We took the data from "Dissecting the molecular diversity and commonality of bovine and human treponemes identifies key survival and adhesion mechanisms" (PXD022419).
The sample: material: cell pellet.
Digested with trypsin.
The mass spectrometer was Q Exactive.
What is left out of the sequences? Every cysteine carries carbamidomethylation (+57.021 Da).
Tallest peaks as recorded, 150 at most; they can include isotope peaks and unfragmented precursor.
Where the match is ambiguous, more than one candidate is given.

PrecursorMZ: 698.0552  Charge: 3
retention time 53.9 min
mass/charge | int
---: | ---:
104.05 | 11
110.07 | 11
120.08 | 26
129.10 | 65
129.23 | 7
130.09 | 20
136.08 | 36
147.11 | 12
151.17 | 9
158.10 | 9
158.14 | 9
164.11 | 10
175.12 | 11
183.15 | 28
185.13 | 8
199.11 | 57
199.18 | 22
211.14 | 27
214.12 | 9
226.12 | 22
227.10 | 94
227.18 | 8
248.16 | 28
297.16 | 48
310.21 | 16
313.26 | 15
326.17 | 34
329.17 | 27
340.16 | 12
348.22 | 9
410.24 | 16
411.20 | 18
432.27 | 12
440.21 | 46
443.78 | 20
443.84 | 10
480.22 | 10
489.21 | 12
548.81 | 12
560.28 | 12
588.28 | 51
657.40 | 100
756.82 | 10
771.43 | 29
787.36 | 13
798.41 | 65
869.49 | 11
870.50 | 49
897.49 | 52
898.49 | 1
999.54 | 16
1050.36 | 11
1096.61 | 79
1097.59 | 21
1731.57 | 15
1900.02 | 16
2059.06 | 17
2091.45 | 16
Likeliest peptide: MDKNVPLVVPEVNPQAITK
How sure: 99%
Modified residues: none
Explained intensity: 57%
Cleavages seen: 12 of 18
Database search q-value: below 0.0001
Protein: Aspartate-semialdehyde dehydrogenase (asd, A0AAE6M775)
Position in protein: 99-117
Precursor neutral mass: 2091.144 Da
Fragment matches: 657.40 is y6; 1096.61 is y10; 129.10 is y1-H2O; 798.41 is b7; 897.49 is b8; 588.28 is b5; 870.50 is y8; 297.16 is PQA internal; 440.21 is PEVN internal; 326.17 is VPE internal; 771.43 is y7; 248.16 is y2; 130.09 is y1-NH3; 411.20 is NPQA internal; 410.24 is PQAI internal; 999.54 is y9; 310.21 is VPL internal; 340.16 is NPQ internal; 147.11 is y1; 548.81 is y10^2; 489.21 is b4; 432.27 is y4; 104.05 is imm. M; 869.49 is a8; 898.49 is b8 iso1